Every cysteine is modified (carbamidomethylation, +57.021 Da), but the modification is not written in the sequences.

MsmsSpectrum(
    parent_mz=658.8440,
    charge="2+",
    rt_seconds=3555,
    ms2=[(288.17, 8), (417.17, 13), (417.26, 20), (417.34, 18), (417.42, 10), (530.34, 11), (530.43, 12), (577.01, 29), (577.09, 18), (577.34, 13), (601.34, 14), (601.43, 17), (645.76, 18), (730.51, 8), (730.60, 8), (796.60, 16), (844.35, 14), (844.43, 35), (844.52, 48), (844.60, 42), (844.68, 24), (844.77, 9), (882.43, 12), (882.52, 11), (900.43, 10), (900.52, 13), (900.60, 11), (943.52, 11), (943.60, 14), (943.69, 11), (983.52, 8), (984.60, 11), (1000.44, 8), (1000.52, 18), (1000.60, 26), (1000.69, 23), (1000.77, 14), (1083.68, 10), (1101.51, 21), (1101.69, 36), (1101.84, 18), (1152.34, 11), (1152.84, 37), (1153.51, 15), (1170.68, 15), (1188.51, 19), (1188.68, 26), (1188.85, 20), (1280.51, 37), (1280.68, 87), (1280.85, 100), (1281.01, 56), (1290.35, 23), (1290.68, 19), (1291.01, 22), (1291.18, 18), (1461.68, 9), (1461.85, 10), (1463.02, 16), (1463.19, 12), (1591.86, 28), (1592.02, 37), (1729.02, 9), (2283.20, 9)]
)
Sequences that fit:
1. GASTGVNEALELR | 0.90
Modified residues: none | Chemical formula: C54H93N17O21 | Calculated monoisotopic mass: 1315.6732 Da | Error: +0.2 ppm | Cleavages seen: 10 of 12 | Observed mass: 1315.673 Da
Fragment assignments: 288.17 (y2), 417.26 (y3), 530.43 (y4), 601.43 (y5), 730.51 (y6), 844.52 (y7), 943.60 (y8), 1000.60 (y9), 1101.69 (y10), 1188.68 (y11), 900.52 (b10), 983.52 (y9-NH3), 1083.68 (y10-H2O), 1170.68 (y11-H2O), 882.43 (b10-H2O)

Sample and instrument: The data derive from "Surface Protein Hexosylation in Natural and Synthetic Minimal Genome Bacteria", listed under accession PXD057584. Species listed for the study: Mycoplasmoides genitalium G37 and Mycoplasma mycoides subsp. capri str. GM12. The sample: strain: JCVI-Syn3A; material: membrane-enriched cell fraction; genotype: synthetic minimal genome; medium: SP4 medium with 3 mg/mL maltose; time: stationary phase; extract: trypsin/Lys-C digest, C18 cleanup. Proteolytic enzyme: trypsin. The instrument was LTQ Orbitrap Velos Pro. Fragment m/z values are accurate only to about 0.5.